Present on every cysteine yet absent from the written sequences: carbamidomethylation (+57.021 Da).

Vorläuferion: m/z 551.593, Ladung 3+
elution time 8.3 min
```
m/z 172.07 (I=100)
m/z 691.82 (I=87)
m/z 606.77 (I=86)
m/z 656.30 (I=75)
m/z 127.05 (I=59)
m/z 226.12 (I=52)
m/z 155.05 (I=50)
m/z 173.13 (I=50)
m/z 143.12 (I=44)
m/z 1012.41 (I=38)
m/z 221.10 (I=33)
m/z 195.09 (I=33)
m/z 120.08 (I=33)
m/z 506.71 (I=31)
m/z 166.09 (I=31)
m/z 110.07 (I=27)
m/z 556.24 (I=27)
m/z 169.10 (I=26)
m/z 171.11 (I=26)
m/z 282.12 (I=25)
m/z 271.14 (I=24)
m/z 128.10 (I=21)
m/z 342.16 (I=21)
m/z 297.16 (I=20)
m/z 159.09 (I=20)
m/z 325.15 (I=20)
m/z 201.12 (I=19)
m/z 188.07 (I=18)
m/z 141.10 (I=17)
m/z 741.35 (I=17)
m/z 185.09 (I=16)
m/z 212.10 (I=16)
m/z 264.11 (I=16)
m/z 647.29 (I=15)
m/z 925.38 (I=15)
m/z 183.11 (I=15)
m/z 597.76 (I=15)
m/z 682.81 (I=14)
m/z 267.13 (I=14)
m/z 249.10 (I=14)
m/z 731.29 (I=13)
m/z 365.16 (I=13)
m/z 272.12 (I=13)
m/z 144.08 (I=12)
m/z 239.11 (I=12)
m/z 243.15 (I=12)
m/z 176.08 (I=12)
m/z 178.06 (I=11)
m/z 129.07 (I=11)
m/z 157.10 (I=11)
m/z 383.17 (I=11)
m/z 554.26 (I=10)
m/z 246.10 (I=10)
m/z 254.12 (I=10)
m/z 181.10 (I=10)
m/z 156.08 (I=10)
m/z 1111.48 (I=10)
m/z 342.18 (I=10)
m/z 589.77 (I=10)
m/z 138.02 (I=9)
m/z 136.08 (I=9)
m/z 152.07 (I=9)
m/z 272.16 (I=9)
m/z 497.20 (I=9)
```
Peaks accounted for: 110.07 = immonium H; 143.12 = int VA-CO; 144.08 = a2; 155.05 = b2-NH3; 159.09 = immonium W; 171.11 = int VA; 172.07 = b2; 195.09 = int GH; 221.10 = int HT-H2O; 239.11 = int HT; 243.15 = a3; 254.12 = b3-NH3; 264.11 = int SGH-H2O; 271.14 = b3; 272.16 = int AVT; 282.12 = int SGH; 325.15 = b4-NH3; 342.16 = y2; 342.18 = b4; 383.17 = int SGHT; 506.71 = y8^2+; 556.24 = y9^2+; 597.76 = y10-H2O^2+; 606.77 = y10^2+; 682.81 = y12-H2O^2+; 691.82 = y12^2+; 731.29 = y5; 741.35 = y13^2+; 925.38 = y7; 1012.41 = y8; 1111.48 = y9
Peptide: GNVAVTVSGHTCQHW 99%
Mods: only the fixed ones | Chemical formula: C70H105N23O22S | Intensity explained: 57% | Backbone bonds with an ion: 9 of 14 | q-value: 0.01 | Source protein: Plasminogen (PLG, P00747) | Position in protein: 285-299 | Species: Homo sapiens | Termini: one end was not made by the enzyme | Order not fixed by the main ion series: G1-N2, G9-H10, T11-Q13, H14-W15

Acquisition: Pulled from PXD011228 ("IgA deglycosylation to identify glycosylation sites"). Species: Homo sapiens. Experimental condition: material: plasma-derived IgA standard; clinical group: healthy; treatment: N-glycosidase F deglycosylation; extract: IgA tryptic digest. enzyme=trypsin. Spectra were acquired on maXis.